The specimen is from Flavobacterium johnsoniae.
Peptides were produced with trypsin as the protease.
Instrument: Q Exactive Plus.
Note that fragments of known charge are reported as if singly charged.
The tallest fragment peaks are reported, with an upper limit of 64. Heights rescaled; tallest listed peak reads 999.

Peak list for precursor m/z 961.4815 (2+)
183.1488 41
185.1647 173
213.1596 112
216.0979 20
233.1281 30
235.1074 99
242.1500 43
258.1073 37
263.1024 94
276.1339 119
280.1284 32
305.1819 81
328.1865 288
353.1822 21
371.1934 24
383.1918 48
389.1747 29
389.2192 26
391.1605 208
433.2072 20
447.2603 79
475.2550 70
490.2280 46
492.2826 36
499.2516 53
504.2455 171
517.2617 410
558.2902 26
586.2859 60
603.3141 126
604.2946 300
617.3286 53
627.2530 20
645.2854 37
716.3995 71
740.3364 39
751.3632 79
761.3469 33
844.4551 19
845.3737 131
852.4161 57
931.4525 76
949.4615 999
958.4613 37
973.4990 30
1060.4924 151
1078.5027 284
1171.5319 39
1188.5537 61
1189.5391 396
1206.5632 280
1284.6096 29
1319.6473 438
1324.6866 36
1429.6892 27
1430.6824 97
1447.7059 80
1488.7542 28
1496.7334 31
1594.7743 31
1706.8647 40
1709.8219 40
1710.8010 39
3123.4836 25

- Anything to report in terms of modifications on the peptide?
  Modifications to report: none.

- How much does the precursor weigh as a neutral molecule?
  (m/z − 1.00728) × 2 = 1920.948 Da.

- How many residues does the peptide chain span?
  17 amino acid residues.

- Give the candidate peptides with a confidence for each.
  1) LVDFQIQEPTFSPDGTK (99%)

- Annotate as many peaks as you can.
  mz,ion
185.16,a2
213.16,b2
235.11,internal-FS
242.15,internal-QI
258.11,internal-QE
263.10,internal-DF
276.13,internal-FQ
305.18,y3
328.19,b3
353.18,internal-IQE-H2O
371.19,internal-IQE
389.22,internal-FQI
391.16,internal-DFQ
433.21,internal-PTFS
447.26,a4
475.26,b4
490.23,internal-VDFQ
499.25,y5-H2O
504.25,internal-DFQI
517.26,y5
586.29,b5-NH3
603.31,b5
604.29,y6
645.29,internal-PTFSPD
716.40,b6
751.36,y7
844.46,b7
852.42,y8
931.45,y9-H2O
949.46,y9
973.50,b8
1060.49,y10-H2O
1078.50,y10
1188.55,y11-H2O
1189.54,y11-NH3
1206.56,y11
1319.65,y12
1429.69,y13-H2O
1430.68,y13-NH3
1447.71,y13
1594.77,y14